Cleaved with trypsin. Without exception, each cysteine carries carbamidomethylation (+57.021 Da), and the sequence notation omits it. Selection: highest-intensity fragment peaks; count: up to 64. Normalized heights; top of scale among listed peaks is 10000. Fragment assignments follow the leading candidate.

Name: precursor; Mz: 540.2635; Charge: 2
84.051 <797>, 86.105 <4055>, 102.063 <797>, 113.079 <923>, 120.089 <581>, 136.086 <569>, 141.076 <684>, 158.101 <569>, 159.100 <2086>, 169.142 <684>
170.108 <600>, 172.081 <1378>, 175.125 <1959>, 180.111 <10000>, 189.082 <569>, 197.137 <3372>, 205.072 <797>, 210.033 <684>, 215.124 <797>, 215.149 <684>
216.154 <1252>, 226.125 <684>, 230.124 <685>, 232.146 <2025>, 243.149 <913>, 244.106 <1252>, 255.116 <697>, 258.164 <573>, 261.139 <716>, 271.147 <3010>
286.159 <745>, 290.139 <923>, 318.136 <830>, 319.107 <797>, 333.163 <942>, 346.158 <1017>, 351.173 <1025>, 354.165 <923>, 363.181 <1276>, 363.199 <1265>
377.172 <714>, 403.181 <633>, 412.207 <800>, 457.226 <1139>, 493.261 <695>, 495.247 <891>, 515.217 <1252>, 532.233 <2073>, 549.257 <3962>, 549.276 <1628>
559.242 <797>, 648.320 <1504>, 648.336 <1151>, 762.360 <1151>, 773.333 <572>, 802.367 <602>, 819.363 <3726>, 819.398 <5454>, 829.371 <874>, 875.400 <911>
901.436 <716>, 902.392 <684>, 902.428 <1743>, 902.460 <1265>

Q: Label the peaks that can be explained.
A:
- 346.158: y3-NH3
- 363.181: y3
- 532.233: y4-NH3
- 549.257: y4
- 648.336: y5
- 762.360: y6
- 802.367: y7-NH3
- 819.398: y7
- 902.428: y8-CH4SO

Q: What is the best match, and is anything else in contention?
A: LM[Oxidation]GNVWMGR
Probability correct: 99%

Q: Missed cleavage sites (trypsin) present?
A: None.

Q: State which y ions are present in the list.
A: y3, y4, y5, y6 and y7.

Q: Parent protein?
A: Vacuolating cytotoxin autotransporter (vacA, Q48247, Helicobacter pylori), residues 253 to 261 (not unique: other genes encoding it, 20).

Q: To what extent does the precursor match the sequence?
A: m/z calculated: 540.2599. Resulting error: +6.7 ppm.